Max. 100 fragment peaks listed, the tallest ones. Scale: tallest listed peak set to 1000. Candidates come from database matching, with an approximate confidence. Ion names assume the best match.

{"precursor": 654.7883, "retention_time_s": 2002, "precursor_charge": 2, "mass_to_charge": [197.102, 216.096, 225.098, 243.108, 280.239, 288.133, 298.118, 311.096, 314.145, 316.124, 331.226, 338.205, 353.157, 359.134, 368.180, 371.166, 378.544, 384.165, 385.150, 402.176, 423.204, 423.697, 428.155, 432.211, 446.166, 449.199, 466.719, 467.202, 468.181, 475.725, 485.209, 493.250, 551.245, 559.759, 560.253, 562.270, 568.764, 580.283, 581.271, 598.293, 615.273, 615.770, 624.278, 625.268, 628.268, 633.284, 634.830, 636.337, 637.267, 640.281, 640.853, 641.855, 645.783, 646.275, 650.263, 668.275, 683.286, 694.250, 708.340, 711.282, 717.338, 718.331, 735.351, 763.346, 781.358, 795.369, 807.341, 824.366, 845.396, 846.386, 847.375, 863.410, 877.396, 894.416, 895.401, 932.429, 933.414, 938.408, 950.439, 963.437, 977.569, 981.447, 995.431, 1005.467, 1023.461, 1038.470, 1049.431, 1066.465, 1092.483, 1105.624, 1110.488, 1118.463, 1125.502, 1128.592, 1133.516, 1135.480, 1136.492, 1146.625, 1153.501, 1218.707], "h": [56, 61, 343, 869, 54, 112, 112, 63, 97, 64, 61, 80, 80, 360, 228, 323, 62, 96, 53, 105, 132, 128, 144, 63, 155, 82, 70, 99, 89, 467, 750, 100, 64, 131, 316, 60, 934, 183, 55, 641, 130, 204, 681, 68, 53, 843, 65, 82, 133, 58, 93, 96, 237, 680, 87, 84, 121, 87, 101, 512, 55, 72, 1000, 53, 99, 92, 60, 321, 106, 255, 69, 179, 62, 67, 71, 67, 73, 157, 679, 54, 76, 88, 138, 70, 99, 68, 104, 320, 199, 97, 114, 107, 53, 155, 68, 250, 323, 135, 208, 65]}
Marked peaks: y2 +SH (243.108), y3 +A (314.145), y4 +G (371.166), y5 +N (485.209), y6 +I (598.293), y7 +H (735.351), y7 2+ (368.180), y8 +Q (863.410), y8 2+ (432.211), y9 +S (950.439), y9 2+ (475.725), y10 2+ +W (568.764), b2 +[Carbamyl]-EW (359.134), b3 +S (446.166), b5 +QH (711.282), b6 +I (824.366), b7 +N (938.408), b8 +G (995.431), b9 +A (1066.465), b10 +S (1153.501), y2-H2O (225.098), y4-H2O (353.157), y5-H2O (467.202), y5-NH3 (468.181), y6-H2O (580.283), y6-NH3 (581.271), y7-H2O (717.338), y7-NH3 (718.331), y8-H2O (845.396), y8-NH3 (846.386), y8-H2O 2+ (423.204), y8-NH3 2+ (423.697), y9-H2O (932.429), y9-NH3 (933.414), y9-H2O 2+ (466.719), y10-H2O 2+ (559.759), y10-NH3 2+ (560.253), b3-H2O (428.155), b5-NH3 (694.250), b6-NH3 (807.341), b9-NH3 (1049.431), b10-H2O (1135.480), a5 (683.286), a9 (1038.470), a10 (1125.502), p-H2O 2+ (645.783), p-NH3 2+ (646.275), internal-SQ (216.096), internal-WSQ-H2O (384.165), internal-WSQ (402.176), internal-QHIN (493.250), b10-H2O isotope (1136.492)
Candidate sequences: {"[Carbamyl]-EWSQHINGASH": "very high, 99%"}
Modifications: carbamylation on the N-terminus; Formula: C55H77N19O19; Theoretical neutral mass: 1307.5643 Da; Share of listed intensity explained: 70%; Backbone bonds with an ion: 10 of 10; Protein match: Matrin-3 (MATR3, P43243); Species: Homo sapiens; Neutral mass: 1307.562 Da

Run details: Sample species: Homo sapiens. Sample conditions: strain: BT-474; material: cultured breast cancer cells; extract: full proteome, hydrophilic strong anion exchange fractionation; fraction: 15. The technique used to fragment the peptides was HCD.